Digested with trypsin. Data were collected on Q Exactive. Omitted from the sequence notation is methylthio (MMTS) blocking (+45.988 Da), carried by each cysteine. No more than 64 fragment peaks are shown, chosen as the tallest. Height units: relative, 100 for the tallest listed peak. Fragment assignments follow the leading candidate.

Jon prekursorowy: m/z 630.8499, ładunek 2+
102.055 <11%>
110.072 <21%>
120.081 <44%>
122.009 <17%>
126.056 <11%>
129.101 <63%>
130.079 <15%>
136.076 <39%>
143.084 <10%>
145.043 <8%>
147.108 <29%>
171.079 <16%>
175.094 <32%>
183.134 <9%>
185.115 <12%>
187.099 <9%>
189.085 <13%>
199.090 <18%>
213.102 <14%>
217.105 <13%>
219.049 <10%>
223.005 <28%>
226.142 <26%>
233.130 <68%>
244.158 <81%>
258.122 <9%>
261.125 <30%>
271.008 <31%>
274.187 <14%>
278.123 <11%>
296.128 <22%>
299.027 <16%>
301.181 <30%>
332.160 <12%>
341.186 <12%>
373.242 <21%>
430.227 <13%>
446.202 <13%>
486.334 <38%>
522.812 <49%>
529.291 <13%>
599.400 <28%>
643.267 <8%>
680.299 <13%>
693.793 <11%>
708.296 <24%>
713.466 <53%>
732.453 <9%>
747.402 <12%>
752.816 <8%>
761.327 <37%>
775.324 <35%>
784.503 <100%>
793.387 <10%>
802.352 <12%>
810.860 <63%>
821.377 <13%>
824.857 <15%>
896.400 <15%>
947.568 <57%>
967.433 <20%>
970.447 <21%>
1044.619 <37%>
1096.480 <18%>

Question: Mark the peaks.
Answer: {"274.187": "y2", "486.334": "y4", "713.466": "y6", "784.503": "y7", "947.568": "y8", "1044.619": "y9", "522.812": "y9^2", "102.055": "a1", "189.085": "a2", "332.160": "int PYA", "446.202": "int PYAN", "136.076": "imm Y"}

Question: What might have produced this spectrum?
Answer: ESPYANILVVR
Confidence: 0.99

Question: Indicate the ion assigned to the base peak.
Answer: The ion y7 accounts for m/z 784.503: the last 7 residues (ANILVVR), charge 1+.

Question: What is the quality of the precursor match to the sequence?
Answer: Calculation gives m/z 630.8510, hence an error of -1.7 ppm.

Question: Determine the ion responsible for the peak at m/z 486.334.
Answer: The signal at m/z 486.334 is annotated y4: the last 4 residues (LVVR), charge 1+.

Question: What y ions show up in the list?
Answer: y2, y4, y6, y7, y8 and y9.